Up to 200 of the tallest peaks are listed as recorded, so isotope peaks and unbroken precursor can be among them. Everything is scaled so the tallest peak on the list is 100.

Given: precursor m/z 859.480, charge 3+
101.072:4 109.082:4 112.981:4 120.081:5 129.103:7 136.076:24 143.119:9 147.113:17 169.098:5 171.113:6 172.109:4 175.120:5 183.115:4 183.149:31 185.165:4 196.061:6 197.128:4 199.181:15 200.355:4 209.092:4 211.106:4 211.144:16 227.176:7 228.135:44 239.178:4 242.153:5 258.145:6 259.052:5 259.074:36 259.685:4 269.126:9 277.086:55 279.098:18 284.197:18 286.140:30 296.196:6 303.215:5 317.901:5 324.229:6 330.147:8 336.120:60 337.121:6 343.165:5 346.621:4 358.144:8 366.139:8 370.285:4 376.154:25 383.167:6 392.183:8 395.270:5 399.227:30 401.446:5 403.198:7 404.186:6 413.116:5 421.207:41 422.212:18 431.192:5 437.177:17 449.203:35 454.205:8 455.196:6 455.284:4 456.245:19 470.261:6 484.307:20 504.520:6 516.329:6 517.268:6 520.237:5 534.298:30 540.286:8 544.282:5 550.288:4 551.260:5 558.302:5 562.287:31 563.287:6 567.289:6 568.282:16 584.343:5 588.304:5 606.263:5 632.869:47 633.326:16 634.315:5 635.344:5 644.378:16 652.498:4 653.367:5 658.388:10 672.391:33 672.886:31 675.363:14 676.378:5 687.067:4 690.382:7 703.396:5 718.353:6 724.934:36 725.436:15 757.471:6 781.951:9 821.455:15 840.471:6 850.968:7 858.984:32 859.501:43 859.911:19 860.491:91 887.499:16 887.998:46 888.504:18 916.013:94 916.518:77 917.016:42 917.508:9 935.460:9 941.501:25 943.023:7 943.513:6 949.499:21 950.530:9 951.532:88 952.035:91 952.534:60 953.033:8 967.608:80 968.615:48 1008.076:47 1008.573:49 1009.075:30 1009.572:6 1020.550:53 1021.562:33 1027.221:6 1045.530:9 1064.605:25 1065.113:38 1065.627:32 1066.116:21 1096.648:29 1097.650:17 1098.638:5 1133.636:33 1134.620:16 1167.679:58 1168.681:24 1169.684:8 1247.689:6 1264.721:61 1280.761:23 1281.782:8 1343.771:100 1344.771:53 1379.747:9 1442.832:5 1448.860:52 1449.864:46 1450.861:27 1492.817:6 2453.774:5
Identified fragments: 147.113: y1 +K, 303.215: y2 +R, 516.329: y4 +NV, 644.378: y5 +Q, 757.471: y6 +I, 967.608: y8 +PL, 484.307: y8^2+, 1096.648: y9 +E, 1167.679: y10 +A, 584.343: y10^2+, 1280.761: y11 +L, 1448.860: y13 +PA, 724.934: y13^2+, 781.951: y14^2+ +N, 887.499: y17^2+ +GPG, 916.013: y18^2+ +G, 951.532: y19^2+ +A, 1008.076: y20^2+ +I, 1064.605: y21^2+ +L, 279.098: b2 +YD, 336.120: b3 +G, 449.203: b4 +I, 562.287: b5 +L, 675.363: b6 +I, 129.103: y1-H2O, 943.023: y19-NH3^2+, 431.192: b4-H2O, 544.282: b5-H2O, 421.207: a4, 143.119: internal GI-CO, 169.098: internal PA, 171.113: internal GI, 183.149: internal PL-CO, 199.181: internal IL-CO, 211.144: internal PL, 227.176: internal IL, 242.153: internal IQ, 269.126: internal PGN, 284.197: internal GIL, 286.140: internal DGI, 324.229: internal PLI, 399.227: internal DGIL, 101.072: Q immonium, 136.076: Y immonium, 337.121: b3 iso1, 422.212: a4 iso1, 563.287: b5 iso1, 725.436: y13^2+ iso1, 916.518: y18^2+ iso1, 917.016: y18^2+ iso2, 952.035: y19^2+ iso1, 952.534: y19^2+ iso2, 953.033: y19^2+ iso3, 968.615: y8 iso1, 1008.573: y20^2+ iso1, 1009.075: y20^2+ iso2, 1009.572: y20^2+ iso3, 1065.113: y21^2+ iso1, 1097.650: y9 iso1, 1168.681: y10 iso1, 1169.684: y10 iso2, 1449.864: y13 iso1, 1450.861: y13 iso2
Hits:
1. YDGILIAGGPGNPALAEPLIQNVRK | secure
Modifications: none; Formula: C116H190N32O34; Calculated monoisotopic mass: 2575.4122 Da; Intensity explained: 53%; Protein match: Carbamoyl-phosphate synthase [ammonia], mitochondrial (CPS1, P31327); Protein positions: 256-280; Species: Homo sapiens; Order not fixed by the main ion series: Y1-D2, G9-G11, P13-A14, P18-L19, N22-V23

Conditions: The sample analysed here came from Homo sapiens. Fragmentation = HCD.